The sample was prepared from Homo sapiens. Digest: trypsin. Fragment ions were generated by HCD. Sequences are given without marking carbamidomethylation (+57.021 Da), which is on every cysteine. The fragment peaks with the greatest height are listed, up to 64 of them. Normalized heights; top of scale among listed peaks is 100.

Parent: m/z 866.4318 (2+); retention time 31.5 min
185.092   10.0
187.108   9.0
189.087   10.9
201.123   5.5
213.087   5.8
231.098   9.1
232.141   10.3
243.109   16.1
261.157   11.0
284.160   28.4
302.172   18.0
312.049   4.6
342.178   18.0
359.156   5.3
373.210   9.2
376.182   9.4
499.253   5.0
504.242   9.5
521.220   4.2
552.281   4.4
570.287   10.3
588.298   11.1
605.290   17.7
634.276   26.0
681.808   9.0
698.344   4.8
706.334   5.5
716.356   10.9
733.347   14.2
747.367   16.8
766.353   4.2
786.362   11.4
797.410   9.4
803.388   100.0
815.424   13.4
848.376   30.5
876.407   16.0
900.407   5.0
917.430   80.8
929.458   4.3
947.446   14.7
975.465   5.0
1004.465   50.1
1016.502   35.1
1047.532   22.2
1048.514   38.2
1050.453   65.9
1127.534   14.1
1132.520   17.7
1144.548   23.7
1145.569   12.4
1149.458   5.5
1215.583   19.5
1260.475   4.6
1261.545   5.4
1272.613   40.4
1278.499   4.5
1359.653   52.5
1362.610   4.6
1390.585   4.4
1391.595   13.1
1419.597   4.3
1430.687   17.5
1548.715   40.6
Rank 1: TSLASGAQVNPTTQDNK
Confidence: confident
Runners-up: nothing close
PTMs: none; Monoisotopic mass: 1730.8435 Da; Backbone bonds with an ion: 14 of 16; Precursor neutral mass: 1730.849 Da
Assignments:
185.092   10.0 "?"
187.108   9.0 "?"
189.087   10.9 "b(2)"
201.123   5.5 "int(SL)"
213.087   5.8 "?"
231.098   9.1 "?"
232.141   10.3 "?"
243.109   16.1 "?"
261.157   11.0 "y(2)"
284.160   28.4 "b(3)-H2O"
302.172   18.0 "b(3)"
312.049   4.6 "?"
342.178   18.0 "int(QVN)"
359.156   5.3 "y(3)-NH3"
373.210   9.2 "b(4)"
376.182   9.4 "y(3)"
499.253   5.0 "b(6)-H2O"
504.242   9.5 "y(4)"
521.220   4.2 "?"
552.281   4.4 "?"
570.287   10.3 "b(7)-H2O"
588.298   11.1 "b(7)"
605.290   17.7 "y(5)"
634.276   26.0 "?"
681.808   9.0 "?"
698.344   4.8 "b(8)-H2O"
706.334   5.5 "y(6)"
716.356   10.9 "b(8)"
733.347   14.2 "?"
747.367   16.8 "?"
766.353   4.2 "?"
786.362   11.4 "y(7)-NH3"
797.410   9.4 "b(9)-H2O"
803.388   100.0 "y(7)"
815.424   13.4 "b(9)"
848.376   30.5 "?"
876.407   16.0 "?"
900.407   5.0 "y(8)-NH3"
917.430   80.8 "y(8)"
929.458   4.3 "b(10)"
947.446   14.7 "?"
975.465   5.0 "?"
1004.465   50.1 "?"
1016.502   35.1 "y(9)"
1047.532   22.2 "?"
1048.514   38.2 "?"
1050.453   65.9 "?"
1127.534   14.1 "y(10)-NH3"
1132.520   17.7 "?"
1144.548   23.7 "y(10)"
1145.569   12.4 "?"
1149.458   5.5 "?"
1215.583   19.5 "y(11)"
1260.475   4.6 "?"
1261.545   5.4 "?"
1272.613   40.4 "y(12)"
1278.499   4.5 "?"
1359.653   52.5 "y(13)"
1362.610   4.6 "?"
1390.585   4.4 "?"
1391.595   13.1 "?"
1419.597   4.3 "?"
1430.687   17.5 "y(14)"
1548.715   40.6 "?"